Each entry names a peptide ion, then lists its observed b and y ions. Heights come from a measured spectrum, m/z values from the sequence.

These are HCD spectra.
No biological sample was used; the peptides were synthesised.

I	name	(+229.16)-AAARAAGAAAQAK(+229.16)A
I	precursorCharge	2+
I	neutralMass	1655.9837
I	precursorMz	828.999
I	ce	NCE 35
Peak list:
301.207 11 (b1+)
372.244 10 (b2+)
443.282 7 (b3+)
447.313 26 (y2+)
518.350 28 (y3+)
570.328 6 (b11++)
599.383 16 (b4+)
605.846 7 (b12++)
607.862 5 (y11++)
643.381 7 (y12++)
646.409 13 (y4+)
670.420 3 (b5+)
678.899 5 (y13++)
717.446 12 (y5+)
741.457 7 (b6+)
784.475 100 (b13++)
788.483 10 (y6+)
798.478 4 (b7+)
859.520 4 (y7+)
869.515 3 (b8+)
916.541 13 (y8+)
940.553 5 (b9+)
987.578 10 (y9+)
1011.590 7 (b10+)
1058.616 17 (y10+)
1139.648 7 (b11+)
1210.685 10 (b12+)
1356.791 4 (y13+)

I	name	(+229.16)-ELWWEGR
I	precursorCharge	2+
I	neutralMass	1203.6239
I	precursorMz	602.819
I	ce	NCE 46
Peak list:
175.119 44 (y1+)
232.140 82 (y2+)
359.213 100 (b1+)
361.183 9 (y3+)
472.297 84 (b2+)
547.262 12 (y4+)
658.376 33 (b3+)
733.342 8 (y5+)
844.456 5 (b4+)
846.426 14 (y6+)
973.498 2 (b5+)

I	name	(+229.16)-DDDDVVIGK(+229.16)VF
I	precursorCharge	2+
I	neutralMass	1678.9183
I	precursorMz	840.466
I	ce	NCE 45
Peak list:
345.197 17 (b1+)
460.224 19 (b2+)
575.251 24 (b3+)
622.413 2 (y3+)
679.434 10 (y4+)
690.278 100 (b4+)
789.346 30 (b5+)
792.518 4 (y5+)
888.415 16 (b6+)
891.586 1 (y6+)
1001.499 2 (b7+)
1058.520 1 (b8+)

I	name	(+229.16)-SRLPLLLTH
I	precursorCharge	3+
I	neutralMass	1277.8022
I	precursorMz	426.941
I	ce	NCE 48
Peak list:
156.077 100 (y1+)
237.155 29 (b2++)
257.124 11 (y2+)
293.697 5 (b3++)
317.202 7 (b1+)
342.224 18 (b4++)
370.208 1 (y3+)
398.766 19 (b5++)
455.308 5 (b6++)
473.303 9 (b2+)
586.387 3 (b3+)
683.440 5 (b4+)
796.524 12 (b5+)
909.608 2 (b6+)

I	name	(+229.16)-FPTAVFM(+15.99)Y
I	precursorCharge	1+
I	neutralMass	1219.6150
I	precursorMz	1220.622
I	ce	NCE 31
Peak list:
329.117 5 (y2+)
377.239 86 (b1+)
474.291 6 (b2+)
476.185 7 (y3+)
575.339 25 (b3+)
646.376 83 (b4+)
745.445 100 (b5+)
844.391 11 (y7+)
892.513 70 (b6+)
1039.548 10 (b7+)